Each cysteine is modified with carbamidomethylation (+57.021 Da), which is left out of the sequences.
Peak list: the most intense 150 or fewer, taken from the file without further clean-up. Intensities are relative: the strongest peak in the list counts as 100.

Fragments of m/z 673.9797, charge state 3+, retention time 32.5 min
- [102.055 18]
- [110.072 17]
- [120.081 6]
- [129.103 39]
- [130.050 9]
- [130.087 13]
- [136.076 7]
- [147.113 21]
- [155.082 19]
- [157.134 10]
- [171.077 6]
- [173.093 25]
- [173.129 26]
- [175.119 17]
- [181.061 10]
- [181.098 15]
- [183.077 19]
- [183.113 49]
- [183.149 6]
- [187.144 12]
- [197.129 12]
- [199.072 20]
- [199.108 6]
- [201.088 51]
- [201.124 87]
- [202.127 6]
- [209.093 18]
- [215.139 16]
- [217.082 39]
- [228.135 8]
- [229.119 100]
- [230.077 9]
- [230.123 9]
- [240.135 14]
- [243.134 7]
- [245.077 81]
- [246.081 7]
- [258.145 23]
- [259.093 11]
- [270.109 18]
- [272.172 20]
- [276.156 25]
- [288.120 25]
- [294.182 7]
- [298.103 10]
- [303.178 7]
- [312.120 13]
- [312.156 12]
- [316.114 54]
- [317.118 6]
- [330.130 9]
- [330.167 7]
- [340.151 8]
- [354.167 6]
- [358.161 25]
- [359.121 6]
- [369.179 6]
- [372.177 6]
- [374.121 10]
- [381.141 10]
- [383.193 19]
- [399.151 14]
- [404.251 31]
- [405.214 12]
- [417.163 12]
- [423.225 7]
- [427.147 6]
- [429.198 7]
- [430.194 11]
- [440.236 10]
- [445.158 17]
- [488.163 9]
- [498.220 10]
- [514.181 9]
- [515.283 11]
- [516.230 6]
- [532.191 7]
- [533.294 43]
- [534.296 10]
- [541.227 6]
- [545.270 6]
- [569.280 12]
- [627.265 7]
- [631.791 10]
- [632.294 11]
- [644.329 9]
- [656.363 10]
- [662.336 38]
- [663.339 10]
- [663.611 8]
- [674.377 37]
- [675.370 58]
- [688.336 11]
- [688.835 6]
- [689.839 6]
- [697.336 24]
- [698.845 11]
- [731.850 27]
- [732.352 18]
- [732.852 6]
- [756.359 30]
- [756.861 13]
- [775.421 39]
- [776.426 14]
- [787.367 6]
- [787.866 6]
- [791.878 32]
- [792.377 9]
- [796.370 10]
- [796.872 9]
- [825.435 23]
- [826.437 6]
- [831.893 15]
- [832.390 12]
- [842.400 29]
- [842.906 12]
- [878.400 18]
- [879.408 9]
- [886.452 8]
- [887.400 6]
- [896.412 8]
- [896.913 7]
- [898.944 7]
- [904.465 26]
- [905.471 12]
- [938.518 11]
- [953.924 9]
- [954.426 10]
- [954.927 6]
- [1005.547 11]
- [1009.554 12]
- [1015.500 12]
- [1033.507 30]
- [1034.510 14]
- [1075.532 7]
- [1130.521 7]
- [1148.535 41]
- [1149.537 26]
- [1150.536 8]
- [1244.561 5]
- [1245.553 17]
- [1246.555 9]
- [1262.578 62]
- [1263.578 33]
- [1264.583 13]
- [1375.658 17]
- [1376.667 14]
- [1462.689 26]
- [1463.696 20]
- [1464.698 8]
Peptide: IDEAESLNDEELEEKEK
Confidence: confident
Mods: none
Formula: C83H134N20O38
Precursor mass error: +0.2 ppm
Explained intensity: 67%
Cleavages seen: 16 of 16
Organism: Homo sapiens
Precursor neutral mass: 2018.917 Da
Stretches of unproven order: none
Fragment ions: 147.11 -> y1; 276.16 -> y2; 404.25 -> y3; 533.29 -> y4; 662.34 -> y5; 775.42 -> y6; 904.47 -> y7; 1033.51 -> y8; 1148.54 -> y9; 1262.58 -> y10; 631.79 -> y10++; 1375.66 -> y11; 688.34 -> y11++; 1462.69 -> y12; 731.85 -> y12++; 796.37 -> y13++; 831.89 -> y14++; 896.41 -> y15++; 953.92 -> y16++; 229.12 -> b2; 358.16 -> b3; 429.20 -> b4; 129.10 -> y1-H2O; 130.09 -> y1-NH3; 258.15 -> y2-H2O; 515.28 -> y4-H2O; 644.33 -> y5-H2O; 886.45 -> y7-H2O; 1015.50 -> y8-H2O; 1130.52 -> y9-H2O; 1244.56 -> y10-H2O; 1245.55 -> y10-NH3; 787.37 -> y13-H2O++; 887.40 -> y15-H2O++; 340.15 -> b3-H2O; 627.27 -> b6-H2O; 201.12 -> a2; 330.17 -> a3; 173.09 -> int(EA-CO); 183.08 -> int(EA-H2O); 199.07 -> int(ES-H2O); 201.09 -> int(EA); 215.14 -> int(EL-CO); 217.08 -> int(ES); 228.14 -> int(LN); 230.08 -> int(ND); 243.13 -> int(EL); 245.08 -> int(DE); 259.09 -> int(EE); 270.11 -> int(AES-H2O); 288.12 -> int(AES); 298.10 -> int(DEA-H2O); 312.12 -> int(EAE-H2O); 316.11 -> int(DEA); 330.13 -> int(EAE); 354.17 -> int(EEL-H2O); 359.12 -> int(NDE); 372.18 -> int(EEL); 374.12 -> int(DEE); 417.16 -> int(EAES); 430.19 -> int(SLND); 445.16 -> int(DEAE); 488.16 -> int(NDEE); 516.23 -> int(EEKE); 102.06 -> E immonium; 202.13 -> a2 isotope; 230.12 -> b2 isotope; 246.08 -> int(DE) isotope; 317.12 -> int(DEA) isotope; 534.30 -> y4 isotope; 632.29 -> y10++ isotope; 663.34 -> y5 isotope; 688.84 -> y11++ isotope; 732.35 -> y12++ isotope; 732.85 -> y12++ 2nd isotope; 776.43 -> y6 isotope; 787.87 -> y13-H2O++ isotope; 796.87 -> y13++ isotope; 832.39 -> y14++ isotope; 896.91 -> y15++ isotope; 905.47 -> y7 isotope; 954.43 -> y16++ isotope; 954.93 -> y16++ 2nd isotope; 1034.51 -> y8 isotope; 1149.54 -> y9 isotope; 1150.54 -> y9 2nd isotope; 1246.56 -> y10-NH3 isotope; 1263.58 -> y10 isotope; 1264.58 -> y10 2nd isotope; 1376.67 -> y11 isotope; 1463.70 -> y12 isotope; 1464.70 -> y12 2nd isotope

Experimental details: Experimental condition: material: SDS-PAGE gel band of immunoprecipitate; treatment: immunoprecipitation with monoclonal antibody; extract: antibody pull-down, in-gel digest. Digestion of the proteins employed trypsin. Method used for fragmentation: HCD.